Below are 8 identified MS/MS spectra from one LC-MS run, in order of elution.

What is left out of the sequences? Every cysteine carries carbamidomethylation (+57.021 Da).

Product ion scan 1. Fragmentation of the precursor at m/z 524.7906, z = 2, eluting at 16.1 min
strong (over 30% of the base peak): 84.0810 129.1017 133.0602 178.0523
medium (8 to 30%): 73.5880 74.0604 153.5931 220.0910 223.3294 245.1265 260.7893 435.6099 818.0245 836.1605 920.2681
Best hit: KIKQPFSSN
Certainty: 90%
Cleavages seen: 2 of 8
Stretches of unproven order: K1-S7
What each peak is:
84.0810  K-NH3 immonium
133.0602  y1
220.0910  y2

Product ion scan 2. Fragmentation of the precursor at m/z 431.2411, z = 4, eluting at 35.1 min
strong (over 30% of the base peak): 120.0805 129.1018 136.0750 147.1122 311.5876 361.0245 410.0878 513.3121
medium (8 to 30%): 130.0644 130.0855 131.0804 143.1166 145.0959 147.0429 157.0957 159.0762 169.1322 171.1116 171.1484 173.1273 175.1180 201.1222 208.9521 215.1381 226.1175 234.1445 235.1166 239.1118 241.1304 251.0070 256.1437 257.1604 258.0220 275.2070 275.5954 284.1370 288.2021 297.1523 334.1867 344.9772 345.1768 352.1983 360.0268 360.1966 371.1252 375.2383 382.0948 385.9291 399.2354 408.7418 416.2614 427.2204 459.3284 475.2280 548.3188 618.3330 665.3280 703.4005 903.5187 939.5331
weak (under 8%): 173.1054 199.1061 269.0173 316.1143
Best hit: KFVASGGTASLDEAIKK
Certainty: 90%
Cleavages seen: 7 of 16
Stretches of unproven order: K1-V3, A4-A9, D12-E13, A14-I15
What each peak is:
120.0805  F immonium
129.1018  y1-H2O
130.0855  y1-NH3
147.1122  y1
275.2070  y2
352.1983  y6^2
375.2383  b3
408.7418  y7^2
459.3284  y4
703.4005  y6
903.5187  y8

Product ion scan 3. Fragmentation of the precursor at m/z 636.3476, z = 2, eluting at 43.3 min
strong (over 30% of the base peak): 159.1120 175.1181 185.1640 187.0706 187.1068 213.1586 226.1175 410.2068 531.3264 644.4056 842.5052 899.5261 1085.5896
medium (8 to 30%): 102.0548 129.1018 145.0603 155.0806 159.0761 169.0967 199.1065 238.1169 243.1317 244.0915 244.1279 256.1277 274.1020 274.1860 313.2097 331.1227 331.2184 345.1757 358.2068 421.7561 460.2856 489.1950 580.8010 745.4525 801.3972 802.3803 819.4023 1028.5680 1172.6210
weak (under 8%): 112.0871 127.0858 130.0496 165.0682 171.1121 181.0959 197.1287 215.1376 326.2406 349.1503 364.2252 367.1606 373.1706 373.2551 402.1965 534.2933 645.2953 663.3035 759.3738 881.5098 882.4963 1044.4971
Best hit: VSGEGPTIASVVR
Certainty: 99%
Cleavages seen: 12 of 12
Stretches of unproven order: none
What each peak is:
102.0548  E immonium
112.0871  R-NH3 immonium
127.0858  internal GP-CO
145.0603  internal SG
155.0806  internal GP
159.0761  internal AS
159.1120  a2
169.0967  b2-H2O
171.1121  internal PT-CO
175.1181  y1
181.0959  internal PT-H2O
187.0706  internal GE
187.1068  b2
197.1287  internal TI-H2O
199.1065  internal PT
215.1376  internal TI
226.1175  b3-H2O
238.1169  internal GPT-H2O
244.0915  internal GEG
244.1279  b3
256.1277  internal GPT
274.1020  internal SGE
274.1860  y2
331.1227  internal SGEG
345.1757  a4
364.2252  y7-H2O^2
373.1706  b4
373.2551  y3
421.7561  y8^2
460.2856  y4
531.3264  y5
534.2933  y11-H2O^2
644.4056  y6
745.4525  y7
842.5052  y8
881.5098  y9-H2O
882.4963  y9-NH3
899.5261  y9
1028.5680  y10
1085.5896  y11
1172.6210  y12

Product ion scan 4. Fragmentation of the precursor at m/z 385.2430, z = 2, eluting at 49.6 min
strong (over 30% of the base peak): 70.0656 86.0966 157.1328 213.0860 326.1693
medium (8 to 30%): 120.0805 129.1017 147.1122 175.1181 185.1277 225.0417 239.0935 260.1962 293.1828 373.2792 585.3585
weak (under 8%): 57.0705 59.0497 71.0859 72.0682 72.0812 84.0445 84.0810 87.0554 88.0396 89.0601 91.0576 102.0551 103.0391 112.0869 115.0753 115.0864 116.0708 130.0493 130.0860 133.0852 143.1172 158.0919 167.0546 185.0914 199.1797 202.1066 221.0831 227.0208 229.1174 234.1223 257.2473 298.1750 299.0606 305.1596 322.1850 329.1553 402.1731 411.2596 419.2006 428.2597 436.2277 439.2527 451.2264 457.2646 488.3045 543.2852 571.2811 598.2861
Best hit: ALPDLLK
Certainty: 95%
Cleavages seen: 5 of 6
Stretches of unproven order: A1-L2
What each peak is:
70.0656  P immonium
84.0810  K-NH3 immonium
86.0966  L/I immonium
88.0396  D immonium
129.1017  y1-H2O
130.0860  y1-NH3
147.1122  y1
157.1328  a2
185.0914  internal PD-CO
185.1277  b2
213.0860  internal PD
229.1174  internal DL
260.1962  y2
293.1828  y5^2
326.1693  internal LPD
373.2792  y3
439.2527  internal LPDL
488.3045  y4
585.3585  y5

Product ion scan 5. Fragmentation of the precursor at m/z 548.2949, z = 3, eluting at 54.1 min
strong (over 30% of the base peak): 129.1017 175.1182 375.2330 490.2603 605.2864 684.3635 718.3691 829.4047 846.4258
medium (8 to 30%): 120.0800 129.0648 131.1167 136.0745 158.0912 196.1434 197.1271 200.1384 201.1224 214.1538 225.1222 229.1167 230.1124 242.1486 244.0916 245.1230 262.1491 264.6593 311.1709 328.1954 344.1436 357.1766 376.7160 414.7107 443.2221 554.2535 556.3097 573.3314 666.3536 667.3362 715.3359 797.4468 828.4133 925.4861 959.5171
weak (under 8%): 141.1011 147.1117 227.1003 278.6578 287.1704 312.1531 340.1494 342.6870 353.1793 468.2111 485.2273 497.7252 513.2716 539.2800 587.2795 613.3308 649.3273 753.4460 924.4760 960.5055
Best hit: AKQDLQIQLDDLSR
Certainty: 98%
Cleavages seen: 12 of 13
Stretches of unproven order: A1-K2
What each peak is:
158.0912  y1-NH3
175.1182  y1
200.1384  b2
201.1224  internal LS
214.1538  internal LQ-CO
229.1167  internal DL
242.1486  internal LQ
244.0916  internal QD
245.1230  y2-NH3
262.1491  y2
278.6578  b5^2
311.1709  b3-NH3
328.1954  b3
342.6870  b6^2
344.1436  internal LDD
357.1766  internal QDL
375.2330  y3
414.7107  y7-H2O^2
443.2221  b4
490.2603  y4
539.2800  b5-NH3
556.3097  b5
587.2795  y5-H2O
605.2864  y5
666.3536  b6-H2O
667.3362  b6-NH3
684.3635  b6
718.3691  y6
797.4468  b7
828.4133  y7-H2O
829.4047  y7-NH3
846.4258  y7
959.5171  y8

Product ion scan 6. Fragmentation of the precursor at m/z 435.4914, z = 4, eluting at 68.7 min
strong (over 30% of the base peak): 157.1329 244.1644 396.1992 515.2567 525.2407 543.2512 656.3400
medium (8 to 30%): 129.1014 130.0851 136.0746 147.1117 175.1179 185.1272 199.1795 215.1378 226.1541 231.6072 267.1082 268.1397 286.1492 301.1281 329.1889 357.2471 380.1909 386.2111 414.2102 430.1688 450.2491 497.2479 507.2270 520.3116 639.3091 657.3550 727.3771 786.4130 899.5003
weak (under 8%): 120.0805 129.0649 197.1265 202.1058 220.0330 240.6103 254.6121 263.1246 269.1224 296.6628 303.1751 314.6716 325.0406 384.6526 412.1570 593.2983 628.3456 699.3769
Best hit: ERQEIAIIEHYLPK
Certainty: 99%
Cleavages seen: 12 of 13
Stretches of unproven order: E1-R2
What each peak is:
129.1014  y1-H2O
130.0851  y1-NH3
136.0746  Y immonium
147.1117  y1
157.1329  internal IA-CO
185.1272  internal IA
226.1541  y2-H2O
244.1644  y2
263.1246  b4-H2O^2
267.1082  internal EH
268.1397  b2-H2O
269.1224  b2-NH3
286.1492  b2
301.1281  internal HY
329.1889  y5^2
357.2471  y3
380.1909  internal IEH
386.2111  a3
396.1992  b3-H2O
414.2102  b3
430.1688  internal EHY
450.2491  y7^2
515.2567  a4
520.3116  y4
525.2407  b4-H2O
543.2512  b4
639.3091  b5-NH3
656.3400  b5
699.3769  a6
727.3771  b6
786.4130  y6
899.5003  y7

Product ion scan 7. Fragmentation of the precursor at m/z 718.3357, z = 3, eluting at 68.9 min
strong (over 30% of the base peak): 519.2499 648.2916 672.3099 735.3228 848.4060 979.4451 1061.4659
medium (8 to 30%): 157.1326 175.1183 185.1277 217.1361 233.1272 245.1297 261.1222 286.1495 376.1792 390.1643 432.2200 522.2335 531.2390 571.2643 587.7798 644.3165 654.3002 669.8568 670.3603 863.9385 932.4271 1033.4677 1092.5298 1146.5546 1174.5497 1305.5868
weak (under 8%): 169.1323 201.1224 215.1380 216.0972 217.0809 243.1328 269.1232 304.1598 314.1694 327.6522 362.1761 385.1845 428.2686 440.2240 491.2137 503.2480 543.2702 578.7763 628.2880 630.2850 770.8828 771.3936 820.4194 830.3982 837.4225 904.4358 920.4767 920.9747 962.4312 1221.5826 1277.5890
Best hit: REPGMTPYELMLSESQER
Certainty: 99%
Cleavages seen: 15 of 17
Stretches of unproven order: R1-E2, P3-G4
What each peak is:
175.1183  y1
201.1224  internal LS
215.1380  internal EL-CO
216.0972  internal SQ
217.0809  internal SE
217.1361  internal LM-CO
233.1272  internal PY-CO
243.1328  internal EL
245.1297  internal LM
261.1222  internal PY
269.1232  b2-NH3
286.1495  b2
304.1598  y2
327.6522  b6-H2O^2
376.1792  b7-H2O^2
385.1845  b7^2
390.1643  internal PYE
432.2200  y3
440.2240  b4
491.2137  internal TPYE
503.2480  internal PYEL
519.2499  y4
522.2335  b9-H2O^2
531.2390  b9^2
543.2702  a5
571.2643  b5
578.7763  b10-H2O^2
587.7798  b10^2
630.2850  y5-H2O
644.3165  a6
648.2916  y5
654.3002  b6-H2O
672.3099  b6
735.3228  y6
830.3982  y7-H2O
848.4060  y7
904.4358  a8
932.4271  b8
979.4451  y8
1033.4677  a9
1061.4659  b9
1092.5298  y9
1146.5546  a10
1174.5497  b10
1221.5826  y10
1277.5890  a11
1305.5868  b11

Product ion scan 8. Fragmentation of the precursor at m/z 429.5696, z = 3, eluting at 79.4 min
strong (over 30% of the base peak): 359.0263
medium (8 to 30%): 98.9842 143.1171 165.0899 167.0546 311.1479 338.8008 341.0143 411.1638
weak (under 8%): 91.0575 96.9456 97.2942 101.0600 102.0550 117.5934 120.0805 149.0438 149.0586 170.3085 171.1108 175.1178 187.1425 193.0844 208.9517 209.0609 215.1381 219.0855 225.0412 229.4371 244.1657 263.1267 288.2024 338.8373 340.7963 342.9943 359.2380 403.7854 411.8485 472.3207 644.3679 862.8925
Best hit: GIEETLGDLALR
Certainty: 90%
Cleavages seen: 6 of 11
Stretches of unproven order: G1-I2, E3-L6, G7-D8
What each peak is:
102.0550  E immonium
143.1171  a2
171.1108  b2
175.1178  y1
288.2024  y2
359.2380  y3
472.3207  y4
644.3679  y6

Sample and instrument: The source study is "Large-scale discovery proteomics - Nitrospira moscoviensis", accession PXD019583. In terms of species, the sample is from Nitrospira moscoviensis. The sample: run type: fraction series; strain: M-1; genome: NZ_CP011801.1; material: cells; medium: NOB mineral salts medium with nitrite; setting: membrane bioreactor, steady state; extract: soluble protein fraction, high pH reversed-phase fractionated; fraction: high pH fraction 4. The digest was prepared with trypsin. Acquisition instrument: Q Exactive.